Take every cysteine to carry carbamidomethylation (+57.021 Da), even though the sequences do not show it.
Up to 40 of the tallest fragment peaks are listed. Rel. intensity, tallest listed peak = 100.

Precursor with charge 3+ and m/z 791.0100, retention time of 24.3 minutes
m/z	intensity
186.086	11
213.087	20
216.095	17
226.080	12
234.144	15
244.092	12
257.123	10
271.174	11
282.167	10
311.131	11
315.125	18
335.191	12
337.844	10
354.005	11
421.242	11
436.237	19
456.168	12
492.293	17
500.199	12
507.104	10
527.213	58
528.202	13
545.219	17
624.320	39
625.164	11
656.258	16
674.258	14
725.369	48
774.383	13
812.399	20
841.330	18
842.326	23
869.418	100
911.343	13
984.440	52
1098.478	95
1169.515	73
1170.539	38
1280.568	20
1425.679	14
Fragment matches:
| m/z | ion |
|---|---|
| 234.144 | y2 +SK |
| 335.191 | y3 +T |
| 436.237 | y4 +T |
| 624.320 | y6 +ST |
| 725.369 | y7 +T |
| 812.399 | y8 +S |
| 869.418 | y9 +G |
| 984.440 | y10 +D |
| 1098.478 | y11 +N |
| 1169.515 | y12 +A |
| 545.219 | b5 |
| 674.258 | b6 +E |
| 1280.568 | y13-NH3 |
| 213.087 | b2-H2O |
| 456.168 | b4-H2O |
| 527.213 | b5-H2O |
| 528.202 | b5-NH3 |
| 656.258 | b6-H2O |
| 841.330 | b8-H2O |
| 842.326 | b8-NH3 |
| 186.086 | int. NA |
| 216.095 | int. SQ |
| 226.080 | int. EN-H2O |
| 244.092 | int. EN |
| 257.123 | int. QQ |
Call: ETENAENASQQANDGSTSTTTSK
ID confidence: near certain, 99%
Other contenders: n/a
PTMs: none
Error: +1.1 ppm
Share of listed intensity explained: 78%
Cleavages seen: 12 of 22
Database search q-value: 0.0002
Observed mass: 2370.008 Da
Order taken from the database: E1-A5, N7-Q11, S18-T19, S22-K23

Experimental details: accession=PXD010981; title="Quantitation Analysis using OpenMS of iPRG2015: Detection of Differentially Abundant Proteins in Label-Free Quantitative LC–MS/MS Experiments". Sample organism: Saccharomyces cerevisiae. Benchmark study testing how statistical analysis affects the detection of differentially abundant proteins in label-free LC-MS/MS. Four samples with a constant yeast tryptic digest background were spiked with six proteins at different known amounts, and each sample was analysed in three acquisitions. This project holds the OpenMS analysis exported to mzTab. The peptides come from proteins digested with trypsin. Spectra from Q Exactive, fragmentation method HCD.